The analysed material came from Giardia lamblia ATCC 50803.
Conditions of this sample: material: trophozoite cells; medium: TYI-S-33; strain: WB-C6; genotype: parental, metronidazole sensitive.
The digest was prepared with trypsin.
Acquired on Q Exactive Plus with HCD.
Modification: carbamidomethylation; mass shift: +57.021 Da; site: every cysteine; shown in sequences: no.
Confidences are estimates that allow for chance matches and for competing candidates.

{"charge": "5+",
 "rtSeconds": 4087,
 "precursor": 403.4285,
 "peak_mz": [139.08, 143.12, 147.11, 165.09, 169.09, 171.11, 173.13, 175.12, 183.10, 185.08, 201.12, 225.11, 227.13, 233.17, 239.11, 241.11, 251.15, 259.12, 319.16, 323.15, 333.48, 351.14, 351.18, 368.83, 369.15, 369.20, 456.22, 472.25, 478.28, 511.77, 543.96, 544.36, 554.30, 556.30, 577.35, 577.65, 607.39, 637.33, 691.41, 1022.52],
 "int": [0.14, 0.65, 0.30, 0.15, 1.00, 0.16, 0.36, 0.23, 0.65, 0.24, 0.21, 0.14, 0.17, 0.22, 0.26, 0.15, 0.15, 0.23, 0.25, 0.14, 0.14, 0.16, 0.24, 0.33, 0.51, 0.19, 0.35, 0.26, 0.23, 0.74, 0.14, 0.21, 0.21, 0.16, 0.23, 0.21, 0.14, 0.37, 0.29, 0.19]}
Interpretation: LGITHLDLKPENLLHGDK
Est. probability: 90%
Intensity explained: 26%; Bond coverage: 5 of 17; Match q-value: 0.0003; Taxon: Giardia intestinalis
Matched peaks:
143.12: a2
147.11: y1
171.11: b2
319.16: y3
456.22: y4
478.28: int NLLH
511.77: y9^2
1022.52: y9